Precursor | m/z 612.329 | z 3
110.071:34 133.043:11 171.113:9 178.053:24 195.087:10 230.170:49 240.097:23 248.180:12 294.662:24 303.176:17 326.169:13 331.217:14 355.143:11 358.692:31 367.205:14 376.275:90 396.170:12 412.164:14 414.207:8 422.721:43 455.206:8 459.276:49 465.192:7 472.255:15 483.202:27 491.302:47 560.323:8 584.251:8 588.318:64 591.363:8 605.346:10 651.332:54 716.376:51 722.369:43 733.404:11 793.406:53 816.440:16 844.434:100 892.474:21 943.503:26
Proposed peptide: [+229.1629]-TQEQQVVAAC[+57.0215]DK[+229.1629] (prob. 99%)
Modifications: a TMT 6/10/11-plex tag on the N-terminus, carbamidomethylation on C10 and a TMT 6/10/11-plex tag on K12
Bond coverage: 11 of 11
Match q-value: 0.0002
Fragment annotation:
110.071 34 n/a
133.043 11 imm C(cam)
171.113 9 internal VA
178.053 24 n/a
195.087 10 n/a
230.170 49 cleaved tag
240.097 23 n/a
248.180 12 n/a
294.662 24 n/a
303.176 17 n/a
326.169 13 y3++
331.217 14 b1
355.143 11 n/a
358.692 31 n/a
367.205 14 n/a
376.275 90 y1
396.170 12 n/a
412.164 14 n/a
414.207 8 n/a
422.721 43 n/a
455.206 8 n/a
459.276 49 b2
465.192 7 n/a
472.255 15 n/a
483.202 27 n/a
491.302 47 y2
560.323 8 a3
584.251 8 n/a
588.318 64 b3
591.363 8 n/a
605.346 10 n/a
651.332 54 y3
716.376 51 b4
722.369 43 y4
733.404 11 n/a
793.406 53 y5
816.440 16 a5
844.434 100 b5
892.474 21 y6
943.503 26 b6

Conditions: The enzyme used for digestion was trypsin.